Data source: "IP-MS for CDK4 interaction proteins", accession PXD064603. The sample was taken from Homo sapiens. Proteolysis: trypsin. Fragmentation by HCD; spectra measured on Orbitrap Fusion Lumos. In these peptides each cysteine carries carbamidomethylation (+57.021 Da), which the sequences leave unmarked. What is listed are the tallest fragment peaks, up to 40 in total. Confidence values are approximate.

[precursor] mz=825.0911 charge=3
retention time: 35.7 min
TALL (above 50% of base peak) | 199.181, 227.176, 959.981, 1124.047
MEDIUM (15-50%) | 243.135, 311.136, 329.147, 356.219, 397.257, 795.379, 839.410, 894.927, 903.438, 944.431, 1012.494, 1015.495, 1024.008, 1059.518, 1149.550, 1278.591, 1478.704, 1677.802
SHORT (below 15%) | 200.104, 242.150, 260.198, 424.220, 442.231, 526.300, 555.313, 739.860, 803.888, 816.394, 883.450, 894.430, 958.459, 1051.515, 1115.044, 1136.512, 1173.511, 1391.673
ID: LLEAQLQAQSLEHEEEVEHLK (high, 99%)
Elemental formula: C107H173N29O38
Calculated monoisotopic mass: 2472.2496 Da
Mass error: +0.7 ppm
Intensity explained: 90%
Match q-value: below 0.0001
Organism: Homo sapiens
Peak labels: y2 260.198, y3 397.257, y4 526.300, y7 883.450, y7++ 442.231, y8 1012.494, y9 1149.550, y10 1278.591, y11 1391.673, y12 1478.704, y12++ 739.860, y13++ 803.888, y14 1677.802, y14++ 839.410, y15++ 903.438, y16++ 959.981, y17++ 1024.008, y18++ 1059.518, y19++ 1124.047, b2 227.176, b3 356.219, b5 555.313, y13-NH3++ 795.379, y15-H2O++ 894.430, y15-NH3++ 894.927, y17-NH3++ 1015.495, y19-H2O++ 1115.044, a2 199.181, int. AQ 200.104, int. QL 242.150, int. LE 243.135, int. EAQ-H2O 311.136, int. EAQ 329.147